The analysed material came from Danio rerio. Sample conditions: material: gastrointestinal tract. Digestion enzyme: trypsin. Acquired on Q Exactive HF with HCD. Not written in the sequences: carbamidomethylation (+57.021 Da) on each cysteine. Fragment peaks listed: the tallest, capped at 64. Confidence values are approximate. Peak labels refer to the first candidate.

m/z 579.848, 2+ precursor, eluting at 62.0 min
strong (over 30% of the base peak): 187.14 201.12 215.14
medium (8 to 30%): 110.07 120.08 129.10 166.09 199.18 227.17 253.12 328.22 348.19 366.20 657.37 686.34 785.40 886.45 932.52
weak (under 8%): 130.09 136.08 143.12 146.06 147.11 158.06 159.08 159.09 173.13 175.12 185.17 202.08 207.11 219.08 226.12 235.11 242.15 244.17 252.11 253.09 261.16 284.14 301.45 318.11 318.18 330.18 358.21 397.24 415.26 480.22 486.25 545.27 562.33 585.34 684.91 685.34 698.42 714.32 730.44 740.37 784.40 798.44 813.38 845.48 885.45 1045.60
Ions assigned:
147.11 y1
244.17 y2
358.21 y3
585.34 y5
698.42 y6
845.48 y7
932.52 y8
1045.60 y9
227.17 b2
129.10 y1-H2O
130.09 y1-NH3
199.18 a2
120.08 imm(F)
Hits:
#1 ILSFLQVNPK, probability 99%
Chemical formula: C55H91N13O14; Monoisotopic mass: 1157.6808 Da; Share of listed intensity explained: 20%; Bonds covered: 8 of 9; Source protein: Uncharacterized protein isoform X1 (LOC101882795, A0AC58HXM7); Residues: 827-836; Protein's organism: Danio rerio; Precursor neutral mass: 1157.681 Da; Order not fixed by the main ion series: Q6-V7